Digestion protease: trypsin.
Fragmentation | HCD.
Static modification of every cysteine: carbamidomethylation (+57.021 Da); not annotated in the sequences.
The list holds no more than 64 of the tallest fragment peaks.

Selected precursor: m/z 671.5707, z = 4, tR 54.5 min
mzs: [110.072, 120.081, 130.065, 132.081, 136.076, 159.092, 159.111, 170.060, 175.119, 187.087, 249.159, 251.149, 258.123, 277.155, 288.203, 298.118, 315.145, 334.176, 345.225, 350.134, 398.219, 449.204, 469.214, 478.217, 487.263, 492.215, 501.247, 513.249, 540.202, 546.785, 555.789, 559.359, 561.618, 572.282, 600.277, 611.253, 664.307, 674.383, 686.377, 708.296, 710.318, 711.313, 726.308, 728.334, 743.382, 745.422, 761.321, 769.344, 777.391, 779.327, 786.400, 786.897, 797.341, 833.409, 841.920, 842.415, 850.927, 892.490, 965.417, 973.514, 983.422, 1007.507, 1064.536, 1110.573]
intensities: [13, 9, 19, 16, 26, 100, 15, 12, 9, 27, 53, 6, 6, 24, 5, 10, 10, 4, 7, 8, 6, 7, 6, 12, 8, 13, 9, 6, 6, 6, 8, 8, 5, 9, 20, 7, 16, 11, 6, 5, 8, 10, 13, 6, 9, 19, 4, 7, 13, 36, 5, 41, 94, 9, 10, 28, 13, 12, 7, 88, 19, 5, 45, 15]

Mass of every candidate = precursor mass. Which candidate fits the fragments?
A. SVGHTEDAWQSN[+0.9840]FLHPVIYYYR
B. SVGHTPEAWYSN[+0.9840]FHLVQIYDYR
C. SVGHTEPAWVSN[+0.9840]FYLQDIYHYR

Choice A, SVGHTEDAWQSN[+0.9840]FLHPVIYYYR.

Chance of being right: 98%
Assignments:
175.119	y1
501.247	y3
664.307	y4
777.391	y5
973.514	y7
487.263	y7^2+
1110.573	y8
555.789	y8^2+
743.382	y11^2+
786.897	y12^2+
850.927	y13^2+
726.308	b7
797.341	b8
983.422	b9
492.215	b9^2+
728.334	b19^3+
841.920	y13-H2O^2+
842.415	y13-NH3^2+
708.296	b7-H2O
779.327	b8-H2O
965.417	b9-H2O
159.111	a2
769.344	a8
249.159	internal-IY-CO
251.149	internal-LH
258.123	internal-AW
277.155	internal-IY
315.145	internal-WQ
350.134	internal-SN[+0.9840]F
398.219	internal-FLH
513.249	internal-N[+0.9840]FLH
110.072	imm. H
120.081	imm. F
136.076	imm. Y
159.092	imm. W